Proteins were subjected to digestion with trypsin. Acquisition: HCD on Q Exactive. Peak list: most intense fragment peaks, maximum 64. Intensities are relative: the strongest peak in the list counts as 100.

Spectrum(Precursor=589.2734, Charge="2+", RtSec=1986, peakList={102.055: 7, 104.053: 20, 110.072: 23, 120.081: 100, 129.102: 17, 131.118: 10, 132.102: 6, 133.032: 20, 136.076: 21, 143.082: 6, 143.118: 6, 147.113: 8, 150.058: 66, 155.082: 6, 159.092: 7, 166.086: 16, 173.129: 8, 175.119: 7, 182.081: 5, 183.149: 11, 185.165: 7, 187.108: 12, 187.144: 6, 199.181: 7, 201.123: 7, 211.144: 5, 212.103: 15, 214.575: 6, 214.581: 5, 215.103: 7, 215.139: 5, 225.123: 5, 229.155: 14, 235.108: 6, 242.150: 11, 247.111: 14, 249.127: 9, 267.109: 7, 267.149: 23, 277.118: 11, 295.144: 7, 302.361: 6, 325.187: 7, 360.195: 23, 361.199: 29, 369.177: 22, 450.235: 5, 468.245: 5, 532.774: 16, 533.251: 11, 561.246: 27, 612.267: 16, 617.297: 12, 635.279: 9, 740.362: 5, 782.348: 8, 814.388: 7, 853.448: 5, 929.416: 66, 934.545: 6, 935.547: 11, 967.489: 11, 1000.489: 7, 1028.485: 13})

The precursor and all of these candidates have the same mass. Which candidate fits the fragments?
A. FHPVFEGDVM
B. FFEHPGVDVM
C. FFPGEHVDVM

B
In terms of matched b and y ions, the counts are 5 for A, 8 for B and 6 for C.

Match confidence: secure
Ion assignments:
102.06 → Imm-E
104.05 → Imm-M
110.07 → Imm-H
120.08 → Imm-F
150.06 → y1
155.08 → int. PG
187.11 → int. VD-CO
215.10 → int. VD
249.13 → y2
267.11 → int. EH
267.15 → a2
277.12 → int. FE
295.14 → b2
369.18 → int. PGVD
468.25 → int. PGVDV
533.25 → a4
561.25 → b4
617.30 → y6
814.39 → b7
929.42 → b8
1000.49 → a9
1028.49 → b9